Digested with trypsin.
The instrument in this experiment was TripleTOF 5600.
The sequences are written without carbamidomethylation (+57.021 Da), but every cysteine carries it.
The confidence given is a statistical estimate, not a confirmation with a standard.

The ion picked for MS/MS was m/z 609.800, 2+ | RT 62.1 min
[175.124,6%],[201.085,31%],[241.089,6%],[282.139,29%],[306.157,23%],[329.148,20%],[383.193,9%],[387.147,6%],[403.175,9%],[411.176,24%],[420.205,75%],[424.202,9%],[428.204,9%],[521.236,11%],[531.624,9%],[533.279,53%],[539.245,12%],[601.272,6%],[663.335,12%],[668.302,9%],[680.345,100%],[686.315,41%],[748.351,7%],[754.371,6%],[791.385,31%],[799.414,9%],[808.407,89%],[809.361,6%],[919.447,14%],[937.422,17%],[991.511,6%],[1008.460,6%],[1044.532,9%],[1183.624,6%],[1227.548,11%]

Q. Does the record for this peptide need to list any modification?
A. Yes. On the peptide: cyclisation to pyroglutamate on the N-terminus.

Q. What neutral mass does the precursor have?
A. First m/z − 1.00728, then × 2: 1217.585 Da.

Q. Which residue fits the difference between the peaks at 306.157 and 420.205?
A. The gap comes to 114.048. The residue that fits is asparagine (N), residue mass 114.043.

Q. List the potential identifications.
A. [-17.0265]-QVAEQFLNMR 0.99

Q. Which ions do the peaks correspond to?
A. 306.157: y2; 420.205: y3; 533.279: y4; 680.345: y5; 808.407: y6; 539.245: b5; 686.315: b6; 799.414: b7; 403.175: y3-NH3; 663.335: y5-NH3; 791.385: y6-NH3; 919.447: y7-H2O; 521.236: b5-H2O; 668.302: b6-H2O; 201.085: int(AE)

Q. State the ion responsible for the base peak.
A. You are looking at y5 at m/z 680.345, which corresponds to the last 5 residues (FLNMR), charge 1+.